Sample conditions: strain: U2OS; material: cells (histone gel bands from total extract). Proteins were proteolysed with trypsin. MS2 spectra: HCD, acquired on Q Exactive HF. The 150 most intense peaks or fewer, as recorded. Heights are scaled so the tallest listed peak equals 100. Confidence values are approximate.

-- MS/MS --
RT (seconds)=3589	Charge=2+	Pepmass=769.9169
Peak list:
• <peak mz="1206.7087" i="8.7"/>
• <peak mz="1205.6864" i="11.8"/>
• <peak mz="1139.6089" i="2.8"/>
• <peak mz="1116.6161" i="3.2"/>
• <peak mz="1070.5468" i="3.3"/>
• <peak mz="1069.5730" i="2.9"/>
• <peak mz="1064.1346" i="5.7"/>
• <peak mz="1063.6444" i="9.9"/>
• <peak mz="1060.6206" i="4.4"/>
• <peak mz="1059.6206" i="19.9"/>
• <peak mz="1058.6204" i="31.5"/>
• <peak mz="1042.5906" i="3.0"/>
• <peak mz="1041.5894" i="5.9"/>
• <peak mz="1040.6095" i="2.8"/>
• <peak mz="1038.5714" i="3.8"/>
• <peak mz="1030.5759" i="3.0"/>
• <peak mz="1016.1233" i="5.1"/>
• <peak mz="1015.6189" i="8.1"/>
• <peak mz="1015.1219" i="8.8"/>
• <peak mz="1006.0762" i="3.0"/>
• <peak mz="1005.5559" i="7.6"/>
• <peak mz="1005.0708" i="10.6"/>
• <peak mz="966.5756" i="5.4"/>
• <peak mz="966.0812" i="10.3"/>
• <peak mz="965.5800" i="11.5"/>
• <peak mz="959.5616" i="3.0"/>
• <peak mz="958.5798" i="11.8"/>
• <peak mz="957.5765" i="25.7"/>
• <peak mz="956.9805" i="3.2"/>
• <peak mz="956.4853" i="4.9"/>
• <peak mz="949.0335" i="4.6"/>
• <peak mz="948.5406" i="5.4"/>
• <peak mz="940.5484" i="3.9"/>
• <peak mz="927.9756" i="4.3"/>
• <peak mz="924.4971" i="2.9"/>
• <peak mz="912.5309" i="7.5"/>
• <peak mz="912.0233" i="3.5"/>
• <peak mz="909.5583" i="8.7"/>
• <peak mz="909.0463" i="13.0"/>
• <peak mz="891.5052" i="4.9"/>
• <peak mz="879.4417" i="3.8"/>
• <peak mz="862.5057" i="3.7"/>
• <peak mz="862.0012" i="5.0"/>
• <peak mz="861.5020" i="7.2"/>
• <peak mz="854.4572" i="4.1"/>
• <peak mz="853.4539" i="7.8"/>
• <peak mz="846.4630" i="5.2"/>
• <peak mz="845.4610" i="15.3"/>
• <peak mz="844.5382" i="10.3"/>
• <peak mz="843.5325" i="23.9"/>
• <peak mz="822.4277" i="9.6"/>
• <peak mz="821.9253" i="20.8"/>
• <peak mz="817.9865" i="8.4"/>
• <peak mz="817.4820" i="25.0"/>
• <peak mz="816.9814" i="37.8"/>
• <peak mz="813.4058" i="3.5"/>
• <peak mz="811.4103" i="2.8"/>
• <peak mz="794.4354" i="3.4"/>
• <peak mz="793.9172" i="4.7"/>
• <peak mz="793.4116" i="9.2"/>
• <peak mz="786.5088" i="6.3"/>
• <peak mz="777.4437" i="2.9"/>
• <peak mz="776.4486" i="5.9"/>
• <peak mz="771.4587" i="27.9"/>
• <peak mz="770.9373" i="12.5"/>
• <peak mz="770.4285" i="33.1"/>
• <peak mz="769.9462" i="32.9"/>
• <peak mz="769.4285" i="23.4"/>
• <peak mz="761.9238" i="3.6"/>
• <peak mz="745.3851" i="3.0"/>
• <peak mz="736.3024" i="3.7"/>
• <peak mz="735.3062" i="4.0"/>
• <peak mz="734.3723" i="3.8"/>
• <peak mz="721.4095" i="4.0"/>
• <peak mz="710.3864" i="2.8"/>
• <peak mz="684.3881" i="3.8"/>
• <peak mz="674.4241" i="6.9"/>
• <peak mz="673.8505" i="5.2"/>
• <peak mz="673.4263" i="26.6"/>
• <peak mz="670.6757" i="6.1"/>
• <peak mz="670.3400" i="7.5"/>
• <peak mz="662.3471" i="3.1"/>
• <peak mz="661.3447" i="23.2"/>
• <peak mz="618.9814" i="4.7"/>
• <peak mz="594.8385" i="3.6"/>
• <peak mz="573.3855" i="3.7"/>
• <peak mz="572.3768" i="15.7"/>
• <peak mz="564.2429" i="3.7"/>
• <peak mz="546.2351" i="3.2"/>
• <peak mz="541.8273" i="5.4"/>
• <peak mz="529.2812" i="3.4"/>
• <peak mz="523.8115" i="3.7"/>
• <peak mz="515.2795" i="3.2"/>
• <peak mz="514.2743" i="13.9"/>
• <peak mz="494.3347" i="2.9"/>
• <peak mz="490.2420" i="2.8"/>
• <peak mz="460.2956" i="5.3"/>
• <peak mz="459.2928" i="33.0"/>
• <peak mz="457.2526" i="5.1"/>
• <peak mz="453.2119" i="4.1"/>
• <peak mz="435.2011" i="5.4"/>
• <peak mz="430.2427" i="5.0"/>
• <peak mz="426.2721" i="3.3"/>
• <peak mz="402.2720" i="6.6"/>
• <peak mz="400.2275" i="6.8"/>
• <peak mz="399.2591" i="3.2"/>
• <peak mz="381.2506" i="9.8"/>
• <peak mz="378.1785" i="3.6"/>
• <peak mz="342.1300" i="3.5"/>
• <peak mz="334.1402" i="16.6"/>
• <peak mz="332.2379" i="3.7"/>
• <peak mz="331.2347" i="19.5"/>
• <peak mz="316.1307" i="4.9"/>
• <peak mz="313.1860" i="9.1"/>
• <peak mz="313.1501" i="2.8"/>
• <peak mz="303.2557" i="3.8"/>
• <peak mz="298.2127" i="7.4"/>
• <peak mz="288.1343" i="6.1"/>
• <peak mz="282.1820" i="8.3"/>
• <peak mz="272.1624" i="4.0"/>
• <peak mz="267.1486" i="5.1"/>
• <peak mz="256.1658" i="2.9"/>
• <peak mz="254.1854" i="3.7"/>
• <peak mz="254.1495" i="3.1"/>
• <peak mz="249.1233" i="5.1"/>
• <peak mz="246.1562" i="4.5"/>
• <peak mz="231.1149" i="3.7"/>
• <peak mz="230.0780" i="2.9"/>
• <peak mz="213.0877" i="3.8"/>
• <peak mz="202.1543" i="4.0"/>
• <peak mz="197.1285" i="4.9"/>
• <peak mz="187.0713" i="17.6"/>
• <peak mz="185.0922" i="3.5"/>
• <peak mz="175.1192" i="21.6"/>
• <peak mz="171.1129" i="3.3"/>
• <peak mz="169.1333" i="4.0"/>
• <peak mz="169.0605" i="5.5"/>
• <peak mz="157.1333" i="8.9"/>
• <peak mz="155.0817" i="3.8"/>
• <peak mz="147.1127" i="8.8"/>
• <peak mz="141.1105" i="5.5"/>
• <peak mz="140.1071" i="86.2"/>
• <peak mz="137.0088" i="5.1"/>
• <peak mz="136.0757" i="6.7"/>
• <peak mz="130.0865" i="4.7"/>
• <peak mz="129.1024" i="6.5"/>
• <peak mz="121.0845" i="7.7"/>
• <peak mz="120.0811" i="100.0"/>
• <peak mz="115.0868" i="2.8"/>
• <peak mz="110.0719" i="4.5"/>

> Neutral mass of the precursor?
Applying (m/z − 1.00728) × 2 yields 1537.819 Da.

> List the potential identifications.
EGFFTNGLTLGAK[Propionyl]K
Certainty: 0.90

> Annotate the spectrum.
F immonium (120.0811), y4 (459.2928), y10 (1058.6204), y6 (673.4263), y9 (957.5765), y8 (843.5325), y10 isotope (1059.6206), y2 (331.2347), b2 (187.0713), b3 (334.1402), y5 (572.3768), y9 isotope (958.5798), y11 (1205.6864), y8 isotope (844.5382), int(GAK[Propionyl]) (313.1860), y1 (147.1127), F immonium isotope (121.0845), y6 isotope (674.4241), y3 (402.2720), y1-H2O (129.1024), y7 (786.5088), y10-NH3 (1041.5894), b2-H2O (169.0605), y4 isotope (460.2956), b3-H2O (316.1307), y1-NH3 (130.0865), y10 2nd isotope (1060.6206), int(GFFT) (453.2119), int(GLT) (272.1624), b7-H2O (735.3062), y9-NH3 (940.5484), y2 isotope (332.2379), b5-H2O (564.2429), y5 isotope (573.3855), y11-NH3++ (594.8385), int(LGAK[Propionyl]) (426.2721), int(GLT-H2O) (254.1495), y10-NH3 isotope (1042.5906), y10-H2O (1040.6095)